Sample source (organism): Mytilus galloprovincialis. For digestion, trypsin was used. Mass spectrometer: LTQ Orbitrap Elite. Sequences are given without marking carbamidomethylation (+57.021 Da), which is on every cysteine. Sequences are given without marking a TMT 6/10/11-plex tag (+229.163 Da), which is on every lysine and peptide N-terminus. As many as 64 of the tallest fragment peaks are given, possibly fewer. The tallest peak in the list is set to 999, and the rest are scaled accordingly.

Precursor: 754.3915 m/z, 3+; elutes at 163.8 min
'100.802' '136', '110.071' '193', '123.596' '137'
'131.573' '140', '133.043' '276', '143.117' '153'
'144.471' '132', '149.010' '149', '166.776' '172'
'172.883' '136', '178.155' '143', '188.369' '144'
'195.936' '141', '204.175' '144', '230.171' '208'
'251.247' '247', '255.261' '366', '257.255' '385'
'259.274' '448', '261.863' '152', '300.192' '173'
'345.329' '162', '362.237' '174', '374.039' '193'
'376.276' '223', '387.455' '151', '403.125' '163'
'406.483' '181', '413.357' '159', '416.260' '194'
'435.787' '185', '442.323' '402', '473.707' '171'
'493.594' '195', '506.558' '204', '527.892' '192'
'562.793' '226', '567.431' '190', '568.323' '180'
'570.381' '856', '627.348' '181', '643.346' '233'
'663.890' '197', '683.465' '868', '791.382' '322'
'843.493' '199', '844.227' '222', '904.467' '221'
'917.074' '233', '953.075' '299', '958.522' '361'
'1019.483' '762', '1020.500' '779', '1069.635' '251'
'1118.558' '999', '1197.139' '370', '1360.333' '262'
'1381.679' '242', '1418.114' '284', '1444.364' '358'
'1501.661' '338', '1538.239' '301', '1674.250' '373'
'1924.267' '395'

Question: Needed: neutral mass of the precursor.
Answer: The m/z less the proton mass (1.00728), all multiplied by 3, is 2260.153 Da.

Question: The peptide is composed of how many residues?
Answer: The peptide has 17 residues.

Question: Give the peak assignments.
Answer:
416.260: y3
791.382: y6
904.467: y7
1019.483: y8
1118.558: y9
442.323: b2
570.381: b3
683.465: b4
843.493: b5
958.522: b6
133.043: imm C(cam)
230.171: cleaved tag

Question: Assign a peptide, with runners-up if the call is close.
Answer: VLQLCDNAVDICNTLQR, near certain

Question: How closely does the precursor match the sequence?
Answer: Theoretical m/z 754.3908; mass error +0.9 ppm.